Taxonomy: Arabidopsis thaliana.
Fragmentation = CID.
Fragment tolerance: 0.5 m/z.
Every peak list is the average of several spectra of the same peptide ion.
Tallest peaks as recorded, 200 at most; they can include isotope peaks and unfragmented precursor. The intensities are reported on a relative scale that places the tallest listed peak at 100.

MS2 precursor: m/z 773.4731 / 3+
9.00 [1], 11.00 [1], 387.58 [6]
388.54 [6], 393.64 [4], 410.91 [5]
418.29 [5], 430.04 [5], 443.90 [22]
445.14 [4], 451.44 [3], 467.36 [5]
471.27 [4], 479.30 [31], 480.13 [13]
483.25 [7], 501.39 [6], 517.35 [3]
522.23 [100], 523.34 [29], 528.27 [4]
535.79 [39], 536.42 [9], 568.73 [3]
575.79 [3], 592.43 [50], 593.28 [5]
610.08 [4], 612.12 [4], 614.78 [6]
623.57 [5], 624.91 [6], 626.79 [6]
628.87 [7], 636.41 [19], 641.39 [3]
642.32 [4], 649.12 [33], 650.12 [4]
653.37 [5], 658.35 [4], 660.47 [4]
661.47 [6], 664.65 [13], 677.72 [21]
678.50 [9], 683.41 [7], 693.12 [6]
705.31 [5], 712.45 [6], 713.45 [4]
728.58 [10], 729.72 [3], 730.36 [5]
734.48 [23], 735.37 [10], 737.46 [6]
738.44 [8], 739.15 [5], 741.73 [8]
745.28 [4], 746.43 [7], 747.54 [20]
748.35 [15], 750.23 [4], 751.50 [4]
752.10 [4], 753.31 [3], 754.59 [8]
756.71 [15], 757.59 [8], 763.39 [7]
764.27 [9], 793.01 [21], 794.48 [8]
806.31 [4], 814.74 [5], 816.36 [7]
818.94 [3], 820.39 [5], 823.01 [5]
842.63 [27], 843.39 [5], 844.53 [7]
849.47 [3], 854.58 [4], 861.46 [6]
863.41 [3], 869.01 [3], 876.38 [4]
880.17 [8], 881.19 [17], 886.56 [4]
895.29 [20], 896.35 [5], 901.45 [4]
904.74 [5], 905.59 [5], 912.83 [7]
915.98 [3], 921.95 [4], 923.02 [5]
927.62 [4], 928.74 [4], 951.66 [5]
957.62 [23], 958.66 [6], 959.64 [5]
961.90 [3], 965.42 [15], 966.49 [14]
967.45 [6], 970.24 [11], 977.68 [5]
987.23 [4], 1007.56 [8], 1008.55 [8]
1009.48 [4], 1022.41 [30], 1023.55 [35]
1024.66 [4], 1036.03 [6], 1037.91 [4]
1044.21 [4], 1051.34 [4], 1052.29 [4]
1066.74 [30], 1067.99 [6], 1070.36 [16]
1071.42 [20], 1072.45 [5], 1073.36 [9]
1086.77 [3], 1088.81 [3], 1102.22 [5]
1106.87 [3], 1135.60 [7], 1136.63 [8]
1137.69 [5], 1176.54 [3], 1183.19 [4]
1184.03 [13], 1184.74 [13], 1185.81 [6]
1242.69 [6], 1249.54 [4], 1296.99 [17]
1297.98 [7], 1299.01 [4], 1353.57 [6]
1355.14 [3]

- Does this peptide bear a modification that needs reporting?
  Yes. Present: an iTRAQ 8-plex tag on the N-terminus and carbamidomethylation on C11.

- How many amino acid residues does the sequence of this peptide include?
  Number of residues: 18.

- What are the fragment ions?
  522.23 → y4
734.48 → y6
965.42 → y8
1022.41 → y9
1135.60 → y10
418.29 → b1
517.35 → b2
886.56 → b5
443.90 → b5^2
957.62 → b6
479.30 → b6^2
1070.36 → b7
535.79 → b7^2
592.43 → b8^2
1296.99 → b9
649.12 → b9^2
677.72 → b10^2
793.01 → b12^2
842.63 → b13^2
1007.56 → b16-17^2 or b16-18^2
523.34 → y4 13C
735.37 → y6 13C
958.66 → b6 13C
1297.98 → b9 13C

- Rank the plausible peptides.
    [iTRAQ8plex]-IVQQIAILIGC[Carbamidomethyl]AVLPHLR 0.99